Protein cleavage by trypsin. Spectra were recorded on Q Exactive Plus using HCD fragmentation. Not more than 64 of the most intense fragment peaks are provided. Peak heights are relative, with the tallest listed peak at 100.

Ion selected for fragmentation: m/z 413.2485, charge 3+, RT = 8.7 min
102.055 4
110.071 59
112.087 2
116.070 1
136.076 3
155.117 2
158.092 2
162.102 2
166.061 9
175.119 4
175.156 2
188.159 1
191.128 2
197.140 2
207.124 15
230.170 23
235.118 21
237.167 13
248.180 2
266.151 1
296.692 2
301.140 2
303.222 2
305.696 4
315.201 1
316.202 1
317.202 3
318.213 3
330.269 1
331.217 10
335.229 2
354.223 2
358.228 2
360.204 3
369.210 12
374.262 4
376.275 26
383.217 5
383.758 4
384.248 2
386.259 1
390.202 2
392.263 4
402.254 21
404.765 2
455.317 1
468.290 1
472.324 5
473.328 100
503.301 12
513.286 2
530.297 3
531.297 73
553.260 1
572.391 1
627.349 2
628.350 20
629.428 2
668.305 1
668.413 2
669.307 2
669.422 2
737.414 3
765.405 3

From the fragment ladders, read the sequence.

Precursor m/z 413.2485 at 3+ works out to 1236.724 Da neutral mass.

Reading from the N-terminal end, the b series starts at a proton (1.007):
b1 331.217: +330.210 = T with the terminal +229.16
b2 402.254: +71.037 = A
b3 531.297: +129.043 = E
b4 628.350: +97.053 = P
b5 765.405: +137.055 = H
From the end of the b ladder to the whole peptide (MH+, less water): 454.32 = possibly K(+229.16) + P

These singly charged ions give only part of the sequence: [+229.1629]-TAEPH<454.32>.

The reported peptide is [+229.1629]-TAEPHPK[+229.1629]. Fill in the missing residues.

The gap of 454.32 is PK[+229.1629], calculated 454.311.
The whole peptide comes to 1236.723 Da, against 1236.724 measured.

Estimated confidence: firm
Interpreted peaks:
102.055: immonium E
110.071: immonium H
207.124: internal PH-CO
230.170: intact tag
235.118: internal PH
237.167: y2^2+
303.222: a1
305.696: y3^2+
331.217: b1
354.223: y4^2+
374.262: a2
376.275: y1
402.254: b2
455.317: y2-H2O
473.328: y2
503.301: a3
513.286: b3-H2O
531.297: b3
628.350: b4
737.414: a5
765.405: b5